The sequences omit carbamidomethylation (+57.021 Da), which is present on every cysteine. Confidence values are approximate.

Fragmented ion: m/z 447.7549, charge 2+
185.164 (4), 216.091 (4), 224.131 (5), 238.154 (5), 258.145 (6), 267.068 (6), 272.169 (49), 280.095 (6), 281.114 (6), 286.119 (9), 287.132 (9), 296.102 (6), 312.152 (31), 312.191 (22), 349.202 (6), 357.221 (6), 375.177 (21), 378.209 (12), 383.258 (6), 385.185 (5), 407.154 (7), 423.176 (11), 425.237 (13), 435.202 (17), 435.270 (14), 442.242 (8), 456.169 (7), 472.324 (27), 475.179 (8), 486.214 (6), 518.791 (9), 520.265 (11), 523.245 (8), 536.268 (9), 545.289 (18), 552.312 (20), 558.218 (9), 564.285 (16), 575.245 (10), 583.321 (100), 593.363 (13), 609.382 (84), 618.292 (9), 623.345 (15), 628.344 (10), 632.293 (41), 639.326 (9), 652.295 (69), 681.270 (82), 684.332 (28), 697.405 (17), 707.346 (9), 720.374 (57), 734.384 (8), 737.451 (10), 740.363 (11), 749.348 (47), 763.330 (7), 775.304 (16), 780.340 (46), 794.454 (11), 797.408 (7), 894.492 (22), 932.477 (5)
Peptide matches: none found
Observed mass: 893.495 Da

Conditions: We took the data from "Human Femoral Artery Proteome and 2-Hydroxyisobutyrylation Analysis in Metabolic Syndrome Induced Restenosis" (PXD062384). The biological material was derived from Homo sapiens. Digestion protease: trypsin. Measured on timsTOF Pro. The peak lists were processed by MaxQuant, which moves fragments of known charge to their 1+ m/z.